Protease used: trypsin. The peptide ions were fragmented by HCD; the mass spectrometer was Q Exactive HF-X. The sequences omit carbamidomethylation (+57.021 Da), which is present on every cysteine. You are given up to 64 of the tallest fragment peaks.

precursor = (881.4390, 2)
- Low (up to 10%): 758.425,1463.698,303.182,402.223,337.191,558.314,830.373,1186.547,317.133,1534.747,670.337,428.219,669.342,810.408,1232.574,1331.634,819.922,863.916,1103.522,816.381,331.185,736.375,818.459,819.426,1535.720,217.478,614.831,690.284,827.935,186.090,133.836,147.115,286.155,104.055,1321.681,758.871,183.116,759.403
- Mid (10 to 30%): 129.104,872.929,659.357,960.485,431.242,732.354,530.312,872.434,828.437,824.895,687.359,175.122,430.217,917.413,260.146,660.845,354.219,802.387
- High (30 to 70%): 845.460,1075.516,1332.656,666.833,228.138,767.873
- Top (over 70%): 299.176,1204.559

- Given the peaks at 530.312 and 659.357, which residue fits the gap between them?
  It works out to 129.045, which fits glutamate (E) (residue mass 129.043).

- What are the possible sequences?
  LNAMKEDDSVEVQQR [0.99]

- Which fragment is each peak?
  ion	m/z
b3+	299.176
y10+	1204.559
y7+	845.460
y9+	1075.516
y11+	1332.656
y11++	666.833
b2+	228.138
y13++	767.873
precursor-NH3++	872.929
y5+	659.357
y8+	960.485
y3+	431.242
y12++	732.354
y4+	530.312
precursor-H2O++	872.434
y7-NH3+	828.437
y14++	824.895
b6+	687.359
y1+	175.122
b4+	430.217
b8+	917.413
internal-MK	260.146
b7+	802.387
y6+	758.425
y12+	1463.698
y2+	303.182
a4+	402.223
b5+	558.314
y10-H2O+	1186.547
internal-NAM	317.133
y13+	1534.747
b6-NH3+	670.337
b6-H2O+	669.342
b11+	1232.574
b12+	1331.634
b10+	1103.522
y14-NH3++	816.381
internal-AMK	331.185
internal-NA	186.090
y2-NH3+	286.155
immonium M	104.055
y13-H2O++	758.871

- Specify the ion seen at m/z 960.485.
  The signal at m/z 960.485 corresponds to y8+, namely the last 8 residues (DSVEVQQR), charge 1+.